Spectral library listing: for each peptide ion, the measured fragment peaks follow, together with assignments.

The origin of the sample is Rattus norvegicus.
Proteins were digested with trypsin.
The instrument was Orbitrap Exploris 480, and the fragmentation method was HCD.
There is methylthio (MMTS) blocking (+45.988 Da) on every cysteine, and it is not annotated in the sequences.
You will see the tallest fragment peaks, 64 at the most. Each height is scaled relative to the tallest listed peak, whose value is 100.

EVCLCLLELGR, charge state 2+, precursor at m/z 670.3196
#1 110.071 10
#2 120.081 78
#3 122.009 23
#4 129.066 9
#5 129.102 14
#6 136.076 100
#7 141.102 22
#8 143.118 10
#9 147.113 15
#10 159.092 9
#11 169.061 18
#12 169.097 48
#13 173.129 9
#14 175.119 19 = y1
#15 183.113 18
#16 186.088 24
#17 199.181 8
#18 201.124 72 = a2
#19 211.108 13 = b2-H2O
#20 229.118 38 = b2
#21 232.141 10 = y2
#22 233.129 17
#23 235.092 14
#24 248.162 10
#25 261.125 16
#26 263.090 9
#27 263.138 17
#28 268.165 14
#29 283.143 8
#30 345.226 13 = y3
#31 360.106 8 = b3-H2O
#32 378.115 16 = b3
#33 462.292 10
#34 473.186 11 = b4-H2O
#35 474.270 22 = y4
#36 489.229 11
#37 552.286 11
#38 587.352 38 = y5
#39 588.347 8
#40 609.363 20
#41 700.437 31 = y6
#42 708.432 26
#43 712.299 8
#44 731.399 11
#45 785.413 10
#46 807.507 16
#47 830.460 11
#48 849.433 79 = y7
#49 855.407 8
#50 936.539 26
#51 941.445 15
#52 942.443 25
#53 962.516 24 = y8
#54 1035.609 14
#55 1053.492 8
#56 1069.495 11
#57 1070.500 26
#58 1111.515 59 = y9
#59 1169.573 11
#60 1170.574 19
#61 1240.617 9
#62 1241.612 13
#63 1295.712 10
#64 1301.759 11
Probability: 99%

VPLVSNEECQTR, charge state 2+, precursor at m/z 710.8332
#1 110.071 5
#2 129.102 8
#3 130.086 4
#4 136.076 49
#5 147.113 13
#6 159.092 3
#7 169.134 6 = a2
#8 175.119 6 = y1
#9 183.149 7
#10 185.129 4
#11 197.129 10 = b2
#12 211.144 13
#13 219.113 72
#14 234.145 10
#15 243.109 3
#16 251.051 3
#17 253.050 3
#18 260.196 5
#19 267.116 100
#20 276.166 41 = y2
#21 279.047 8
#22 281.045 3
#23 295.111 31
#24 310.212 13 = b3
#25 321.177 30
#26 342.130 4
#27 381.286 3 = a4
#28 385.218 5
#29 393.089 4
#30 409.281 4 = b4
#31 434.260 12
#32 444.107 6
#33 535.308 17
#34 601.314 5
#35 606.346 20
#36 617.347 4
#37 661.298 23 = y11++
#38 682.264 3 = y5
#39 692.337 3
#40 693.338 5
#41 708.370 4
#42 717.387 4
#43 734.407 11
#44 788.310 4
#45 789.291 4
#46 811.310 4 = y6
#47 821.452 10
#48 831.437 3
#49 848.446 23
#50 925.352 7 = y7
#51 959.495 3
#52 960.460 3
#53 977.489 16
#54 1012.382 36 = y8
#55 1037.565 3
#56 1108.477 4
#57 1109.467 8
#58 1111.450 20 = y9
#59 1126.487 74
#60 1162.574 14
#61 1224.535 13 = y10
#62 1257.523 11
#63 1275.679 4
#64 1321.578 3 = y11
Probability: 99%

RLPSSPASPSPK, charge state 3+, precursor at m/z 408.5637
#1 110.071 19
#2 120.081 34
#3 129.102 36 = y1-H2O
#4 130.086 23 = y1-NH3
#5 136.076 8
#6 141.102 6
#7 145.042 5
#8 147.113 35 = y1
#9 157.133 4
#10 169.097 6
#11 173.127 5
#12 175.119 16 = b3-H2O++
#13 185.128 4
#14 185.165 62
#15 193.047 6
#16 200.102 4
#17 201.122 5
#18 213.160 28
#19 214.627 4 = y4++
#20 225.097 4
#21 226.154 4 = y2-H2O
#22 244.165 18 = y2
#23 270.193 11 = b2
#24 287.678 9
#25 295.182 5
#26 302.128 6
#27 310.149 5
#28 312.175 4
#29 331.194 5 = y3
#30 333.185 8 = y7-H2O++
#31 342.189 22 = y7++
#32 358.670 11
#33 373.183 11
#34 383.214 6
#35 399.204 4
#36 410.237 4 = y4-H2O
#37 428.252 11 = y4
#38 436.267 24 = b4-H2O
#39 454.276 14 = b4
#40 493.260 5
#41 511.295 4
#42 513.315 15 = a5
#43 515.285 18 = y5
#44 520.251 12
#45 521.255 19
#46 523.299 16 = b5-H2O
#47 532.212 22
#48 541.310 35 = b5
#49 568.313 6 = y6-H2O
#50 586.217 4
#51 586.320 22 = y6
#52 603.248 100
#53 617.365 7
#54 637.317 4
#55 639.318 4
#56 640.327 19
#57 665.355 5 = y7-H2O
#58 667.314 5
#59 668.323 20
#60 683.372 24 = y7
#61 685.347 4
#62 686.334 4
#63 704.391 13
#64 716.331 22
Probability: 99%